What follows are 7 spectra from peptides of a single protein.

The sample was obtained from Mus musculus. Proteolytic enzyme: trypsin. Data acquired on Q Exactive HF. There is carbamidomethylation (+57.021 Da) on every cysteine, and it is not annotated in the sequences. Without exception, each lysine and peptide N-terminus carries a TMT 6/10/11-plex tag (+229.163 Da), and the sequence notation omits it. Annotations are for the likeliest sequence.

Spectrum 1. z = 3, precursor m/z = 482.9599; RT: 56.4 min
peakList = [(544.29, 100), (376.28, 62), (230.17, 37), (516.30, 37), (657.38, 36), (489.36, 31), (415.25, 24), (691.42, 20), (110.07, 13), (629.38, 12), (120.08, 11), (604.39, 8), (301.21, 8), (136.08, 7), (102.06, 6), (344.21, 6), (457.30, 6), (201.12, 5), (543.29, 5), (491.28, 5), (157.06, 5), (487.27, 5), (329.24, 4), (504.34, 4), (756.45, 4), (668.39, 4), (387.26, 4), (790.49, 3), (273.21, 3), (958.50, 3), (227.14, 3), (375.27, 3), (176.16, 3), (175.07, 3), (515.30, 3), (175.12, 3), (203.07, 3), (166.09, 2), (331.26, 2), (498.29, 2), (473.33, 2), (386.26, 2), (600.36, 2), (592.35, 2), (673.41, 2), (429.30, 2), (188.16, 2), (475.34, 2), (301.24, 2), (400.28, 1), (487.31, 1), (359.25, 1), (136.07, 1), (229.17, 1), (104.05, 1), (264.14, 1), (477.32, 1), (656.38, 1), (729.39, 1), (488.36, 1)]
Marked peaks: y1 +K (376.28), y2 +I (489.36), y3 +D (604.39), y4 +S (691.42), y5 +V (790.49), b1 +A (301.21), b2 +N (415.25), b3 +E (544.29), b4 +L (657.38), b5 +V (756.45), b7 +SD (958.50), y1-NH3 (359.25), y4-H2O (673.41), a1 (273.21), a2 (387.26), a3 (516.30), a4 (629.38), internal SD-CO (175.07), internal SD (203.07), Imm-E (102.06), cleaved tag (230.17)
Candidate sequences: {"ANELVSDIK": "99%"}

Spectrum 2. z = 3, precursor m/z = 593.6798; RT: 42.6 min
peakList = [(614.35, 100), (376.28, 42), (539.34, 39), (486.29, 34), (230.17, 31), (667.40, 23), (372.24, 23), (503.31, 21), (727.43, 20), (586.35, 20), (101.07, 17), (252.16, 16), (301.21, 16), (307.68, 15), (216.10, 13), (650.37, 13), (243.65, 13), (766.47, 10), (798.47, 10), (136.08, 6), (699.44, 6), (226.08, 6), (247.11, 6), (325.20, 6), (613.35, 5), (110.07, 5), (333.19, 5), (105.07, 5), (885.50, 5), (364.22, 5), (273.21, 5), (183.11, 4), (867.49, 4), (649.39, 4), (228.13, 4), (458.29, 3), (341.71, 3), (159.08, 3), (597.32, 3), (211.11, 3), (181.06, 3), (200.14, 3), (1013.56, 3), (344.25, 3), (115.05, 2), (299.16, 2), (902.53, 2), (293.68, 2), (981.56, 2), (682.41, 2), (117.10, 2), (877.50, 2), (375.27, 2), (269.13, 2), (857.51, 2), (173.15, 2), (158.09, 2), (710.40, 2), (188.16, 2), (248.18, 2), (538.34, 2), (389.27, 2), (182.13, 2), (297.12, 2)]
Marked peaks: y1 +K (376.28), y2 +Y (539.34), y3 +Q (667.40), y4 +V (766.47), y6 +SQ (981.56), b1 +A (301.21), b2 +A (372.24), b3 +N (486.29), b4 +Q (614.35), b5 +L (727.43), b6 +A (798.47), b7 +S (885.50), b8 +Q (1013.56), y3-H2O (649.39), y3-NH3 (650.37), y5-NH3 (877.50), b4-NH3 (597.32), b5-NH3 (710.40), b7-H2O (867.49), a1 (273.21), a2 (344.25), a3 (458.29), a4 (586.35), a5 (699.44), a7 (857.51), internal AS (159.08), internal QV-CO (200.14), internal SQ (216.10), internal QV (228.13), Imm-Q (101.07), Imm-Y (136.08), cleaved tag (230.17)
Candidate sequences: {"AANQLASQVQYK": "99%"}

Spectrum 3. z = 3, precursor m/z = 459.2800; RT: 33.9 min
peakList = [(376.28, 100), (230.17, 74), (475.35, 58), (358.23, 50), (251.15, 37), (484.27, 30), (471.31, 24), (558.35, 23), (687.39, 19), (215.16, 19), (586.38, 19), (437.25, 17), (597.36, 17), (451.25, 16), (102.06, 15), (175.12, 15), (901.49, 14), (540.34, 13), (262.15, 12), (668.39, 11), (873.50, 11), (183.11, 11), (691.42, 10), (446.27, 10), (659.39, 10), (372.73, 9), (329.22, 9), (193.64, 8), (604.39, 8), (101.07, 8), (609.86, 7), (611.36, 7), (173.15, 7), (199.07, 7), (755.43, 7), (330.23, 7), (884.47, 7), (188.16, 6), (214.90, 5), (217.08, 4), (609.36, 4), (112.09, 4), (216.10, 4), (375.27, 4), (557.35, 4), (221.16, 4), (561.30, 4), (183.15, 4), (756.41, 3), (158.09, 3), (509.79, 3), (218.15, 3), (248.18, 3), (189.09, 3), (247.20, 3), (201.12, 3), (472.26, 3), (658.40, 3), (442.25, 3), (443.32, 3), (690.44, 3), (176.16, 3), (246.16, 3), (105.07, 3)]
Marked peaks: y1 +K (376.28), y2 +V (475.35), y3 +E (604.39), y4 +S (691.42), b1^2 +R (193.64), b2^2 +D (251.15), b6 (901.49), b6^2 (451.25), y3-H2O (586.38), b2-NH3 (484.27), b3-NH3 (597.36), b4-NH3 (668.39), b5-NH3 (755.43), b6-NH3 (884.47), b6-H2O^2 (442.25), a6 (873.50), internal SE-CO (189.09), internal SE-H2O (199.07), internal SE (217.08), Imm-E (102.06), Imm-R-NH3 (112.09), cleaved tag (230.17)
Candidate sequences: {"RDLASEVK": "90%"}

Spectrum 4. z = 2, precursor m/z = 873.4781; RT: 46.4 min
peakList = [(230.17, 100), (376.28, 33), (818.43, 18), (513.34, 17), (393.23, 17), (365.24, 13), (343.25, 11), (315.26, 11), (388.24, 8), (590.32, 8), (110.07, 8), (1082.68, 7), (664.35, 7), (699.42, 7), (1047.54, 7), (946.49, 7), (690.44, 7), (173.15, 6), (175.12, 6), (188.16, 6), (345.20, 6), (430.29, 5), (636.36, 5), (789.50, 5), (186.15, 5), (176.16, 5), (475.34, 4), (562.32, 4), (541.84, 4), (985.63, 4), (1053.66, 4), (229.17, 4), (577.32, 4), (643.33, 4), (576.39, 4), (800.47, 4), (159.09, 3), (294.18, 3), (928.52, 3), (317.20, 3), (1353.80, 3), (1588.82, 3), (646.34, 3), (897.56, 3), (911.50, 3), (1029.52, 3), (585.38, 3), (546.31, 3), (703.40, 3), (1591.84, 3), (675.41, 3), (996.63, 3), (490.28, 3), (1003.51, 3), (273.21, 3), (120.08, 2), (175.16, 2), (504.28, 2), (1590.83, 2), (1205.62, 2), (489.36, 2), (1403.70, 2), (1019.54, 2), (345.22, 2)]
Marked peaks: y1 +K (376.28), y2 +H (513.34), y3 +W (699.42), y4 +T (800.47), y5 +Q (928.52), y9 (1403.70), b1 +I (343.25), b2 +S (430.29), b3 +C (590.32), b4 +I (703.40), b5 +D (818.43), b6 +Q (946.49), b7 +T (1047.54), y5-NH3 (911.50), b7-H2O (1029.52), a1 (315.26), a3 (562.32), a4 (675.41), a7 (1019.54), Imm-H (110.07), Imm-W (159.09), cleaved tag (230.17)
Candidate sequences: {"ISCIDQTWHK": "99%"}

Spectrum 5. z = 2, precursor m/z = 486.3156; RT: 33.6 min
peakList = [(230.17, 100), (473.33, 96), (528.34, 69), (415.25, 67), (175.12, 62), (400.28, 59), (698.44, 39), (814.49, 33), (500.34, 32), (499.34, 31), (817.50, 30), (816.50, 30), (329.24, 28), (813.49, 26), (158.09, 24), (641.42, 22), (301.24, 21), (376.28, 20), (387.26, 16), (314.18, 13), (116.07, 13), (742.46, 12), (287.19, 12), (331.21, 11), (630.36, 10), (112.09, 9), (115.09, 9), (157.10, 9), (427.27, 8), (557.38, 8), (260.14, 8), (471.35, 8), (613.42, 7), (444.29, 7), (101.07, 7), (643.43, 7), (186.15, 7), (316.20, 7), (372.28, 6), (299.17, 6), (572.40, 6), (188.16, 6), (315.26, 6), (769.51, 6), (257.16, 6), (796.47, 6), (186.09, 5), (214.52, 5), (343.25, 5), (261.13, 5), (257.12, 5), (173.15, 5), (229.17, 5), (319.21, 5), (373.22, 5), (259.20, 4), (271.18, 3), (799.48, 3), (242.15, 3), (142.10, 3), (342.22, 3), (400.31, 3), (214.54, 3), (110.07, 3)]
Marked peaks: y1 +R (175.12), y3 +GV (331.21), y4 +I (444.29), y5 +L (557.38), b1 +G (287.19), b2 +Q (415.25), b3 +L (528.34), b4 +I (641.42), b5 +G (698.44), y1-NH3 (158.09), y2-NH3 (257.16), y3-NH3 (314.18), y4-NH3 (427.27), a1 (259.20), a2 (387.26), a3 (500.34), a4 (613.42), Imm-Q (101.07), Imm-R-NH3 (112.09), cleaved tag (230.17)
Candidate sequences: {"GQLIGVR": "99%"}

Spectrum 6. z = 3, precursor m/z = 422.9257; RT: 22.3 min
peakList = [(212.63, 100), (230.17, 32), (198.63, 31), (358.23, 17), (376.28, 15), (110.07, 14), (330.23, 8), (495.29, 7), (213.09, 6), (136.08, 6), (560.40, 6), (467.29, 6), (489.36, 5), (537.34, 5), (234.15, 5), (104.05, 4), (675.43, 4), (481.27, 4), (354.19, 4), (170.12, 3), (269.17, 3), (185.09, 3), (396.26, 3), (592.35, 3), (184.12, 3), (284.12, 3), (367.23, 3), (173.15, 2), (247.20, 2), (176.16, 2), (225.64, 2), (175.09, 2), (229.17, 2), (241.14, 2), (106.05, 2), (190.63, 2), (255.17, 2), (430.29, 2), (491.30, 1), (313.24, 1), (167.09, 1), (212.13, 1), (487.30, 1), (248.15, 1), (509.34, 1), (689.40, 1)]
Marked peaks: y1 +K (376.28), y2 +L (489.36), y3 +A (560.40), y4 +D (675.43), b1 +Q (358.23), b2 +H (495.29), b2^2 (248.15), b4^2 +PD (354.19), a1 (330.23), a2 (467.29), internal PDA (284.12), Imm-H (110.07), cleaved tag (230.17)
Candidate sequences: {"QHPDALK": "99%"}

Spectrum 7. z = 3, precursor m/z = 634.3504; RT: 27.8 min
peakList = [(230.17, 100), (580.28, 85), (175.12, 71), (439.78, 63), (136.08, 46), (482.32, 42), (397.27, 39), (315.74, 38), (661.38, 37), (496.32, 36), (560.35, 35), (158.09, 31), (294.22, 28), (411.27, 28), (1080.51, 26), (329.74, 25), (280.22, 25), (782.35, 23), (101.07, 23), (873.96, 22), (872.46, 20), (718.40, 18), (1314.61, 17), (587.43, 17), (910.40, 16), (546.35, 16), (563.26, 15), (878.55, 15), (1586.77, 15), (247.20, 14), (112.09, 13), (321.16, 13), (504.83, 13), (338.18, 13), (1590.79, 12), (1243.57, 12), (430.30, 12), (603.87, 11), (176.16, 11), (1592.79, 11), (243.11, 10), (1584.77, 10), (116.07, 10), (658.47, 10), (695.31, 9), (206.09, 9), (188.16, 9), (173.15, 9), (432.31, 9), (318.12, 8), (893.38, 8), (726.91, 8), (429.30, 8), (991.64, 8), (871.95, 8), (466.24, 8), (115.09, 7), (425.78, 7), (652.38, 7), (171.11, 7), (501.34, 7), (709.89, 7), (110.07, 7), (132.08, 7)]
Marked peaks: y1 +R (175.12), y2 +Y (338.18), y3 +Q (466.24), y4 +N (580.28), y5 +D (695.31), y6 +S (782.35), y7 +Q (910.40), y9 +GL (1080.51), y10 +Y (1243.57), y11 +A (1314.61), b1 +K (587.43), b1^2 (294.22), b2 +A (658.47), b2^2 (329.74), b3^2 +Y (411.27), b4 +G (878.55), b4^2 (439.78), b5 +L (991.64), b5^2 (496.32), b6^2 +Q (560.35), b7^2 +S (603.87), b8^2 +D (661.38), b9^2 +N (718.40), y1-NH3 (158.09), y2-NH3 (321.16), y4-NH3 (563.26), y7-NH3 (893.38), b8-H2O^2 (652.38), b9-NH3^2 (709.89), internal GL (171.11), internal NQ (243.11), Imm-Q (101.07), Imm-R-NH3 (112.09), Imm-Y (136.08), cleaved tag (230.17)
Candidate sequences: {"KAYGLQSDNQYR": "99%"}

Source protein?
Nebulin-related-anchoring protein (Nrap, Q80XB4).